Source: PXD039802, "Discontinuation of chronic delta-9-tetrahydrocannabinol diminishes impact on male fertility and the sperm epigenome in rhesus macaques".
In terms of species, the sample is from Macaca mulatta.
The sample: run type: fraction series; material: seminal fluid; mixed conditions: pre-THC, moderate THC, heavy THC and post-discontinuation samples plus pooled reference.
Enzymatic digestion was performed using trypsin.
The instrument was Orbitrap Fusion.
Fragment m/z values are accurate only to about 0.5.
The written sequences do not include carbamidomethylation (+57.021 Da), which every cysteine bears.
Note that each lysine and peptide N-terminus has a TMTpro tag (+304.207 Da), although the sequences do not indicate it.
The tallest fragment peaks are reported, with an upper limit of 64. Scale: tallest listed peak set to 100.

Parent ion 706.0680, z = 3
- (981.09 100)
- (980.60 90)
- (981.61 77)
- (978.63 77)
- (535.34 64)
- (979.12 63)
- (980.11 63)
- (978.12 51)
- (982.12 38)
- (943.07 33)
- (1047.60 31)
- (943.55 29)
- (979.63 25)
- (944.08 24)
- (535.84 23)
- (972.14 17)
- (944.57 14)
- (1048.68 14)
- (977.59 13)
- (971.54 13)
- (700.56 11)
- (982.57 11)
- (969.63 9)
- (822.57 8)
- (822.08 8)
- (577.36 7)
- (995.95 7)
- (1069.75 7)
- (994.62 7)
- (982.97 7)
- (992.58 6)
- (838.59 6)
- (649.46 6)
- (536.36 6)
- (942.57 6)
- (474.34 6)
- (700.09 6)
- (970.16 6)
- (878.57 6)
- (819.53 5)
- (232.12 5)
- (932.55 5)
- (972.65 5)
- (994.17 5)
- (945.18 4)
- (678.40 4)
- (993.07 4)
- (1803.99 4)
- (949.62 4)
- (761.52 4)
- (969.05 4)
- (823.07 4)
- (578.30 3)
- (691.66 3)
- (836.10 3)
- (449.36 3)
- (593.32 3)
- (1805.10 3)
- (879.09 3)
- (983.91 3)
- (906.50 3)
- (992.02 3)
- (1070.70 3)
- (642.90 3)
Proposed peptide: GSQELLN(deam)YKLEGR (high)
Mods: deamidation on N7
Molecular formula: C81[13C]14H156N20[15N]4O29
Calculated monoisotopic mass: 2115.1821 Da
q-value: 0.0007
Annotation: 535.34 y6++; 943.07 b11++; 1047.60 b7; 1048.68 b7 M+1; 971.54 b12++; 822.08 b9++; 577.36 b3; 1069.75 y6; 649.46 y8++; 474.34 y4; 700.09 prec-H2O+++; 819.53 b5; 232.12 y2; 932.55 b6; 678.40 a4; 761.52 y10-H2O++; 578.30 b3 M+1; 449.36 b2; 906.50 y5; 1070.70 y6 M+1